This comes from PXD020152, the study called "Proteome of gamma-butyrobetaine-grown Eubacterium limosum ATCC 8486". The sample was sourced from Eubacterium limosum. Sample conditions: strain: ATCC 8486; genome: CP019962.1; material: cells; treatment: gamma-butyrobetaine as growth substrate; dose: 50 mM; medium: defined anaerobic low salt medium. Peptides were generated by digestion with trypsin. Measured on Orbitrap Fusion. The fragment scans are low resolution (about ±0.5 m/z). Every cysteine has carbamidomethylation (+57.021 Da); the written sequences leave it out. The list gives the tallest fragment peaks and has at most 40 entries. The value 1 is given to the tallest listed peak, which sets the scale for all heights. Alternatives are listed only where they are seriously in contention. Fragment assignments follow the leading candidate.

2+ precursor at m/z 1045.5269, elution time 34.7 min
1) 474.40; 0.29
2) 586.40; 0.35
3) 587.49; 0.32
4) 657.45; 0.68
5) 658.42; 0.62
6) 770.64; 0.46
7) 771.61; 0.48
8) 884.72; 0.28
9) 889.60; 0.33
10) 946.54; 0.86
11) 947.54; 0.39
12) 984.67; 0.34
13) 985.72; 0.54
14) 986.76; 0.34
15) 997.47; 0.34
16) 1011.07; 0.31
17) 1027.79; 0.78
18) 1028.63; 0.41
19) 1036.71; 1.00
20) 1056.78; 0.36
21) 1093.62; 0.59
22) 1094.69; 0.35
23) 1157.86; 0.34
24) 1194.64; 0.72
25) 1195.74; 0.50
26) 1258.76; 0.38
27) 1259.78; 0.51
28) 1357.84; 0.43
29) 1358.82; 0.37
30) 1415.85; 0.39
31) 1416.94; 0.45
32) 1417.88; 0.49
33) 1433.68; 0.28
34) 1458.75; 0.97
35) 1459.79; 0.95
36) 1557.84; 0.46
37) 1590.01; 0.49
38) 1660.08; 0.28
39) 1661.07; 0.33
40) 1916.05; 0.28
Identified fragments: 474.40 = y4 | 889.60 = y8 | 946.54 = y9 | 947.54 = y9 isotope | 997.47 = b9 | 1036.71 = precursor-H2O^2+ | 1093.62 = y10 | 1094.69 = y10 isotope | 1194.64 = y11 | 1195.74 = y11 isotope | 1357.84 = y12 | 1358.82 = y12 isotope | 1458.75 = y13 | 1459.79 = y13 isotope | 1557.84 = y14 | 1916.05 = a18
Suggested sequence: YLNAAVTYTFGNATEVLDK
ID confidence: 90%
Alternatives: none close
PTMs: none
Precursor error: +1.2 ppm
Measured neutral mass: 2089.039 Da
Stretches of unproven order: Y1-A5, N12-E15, V16-K19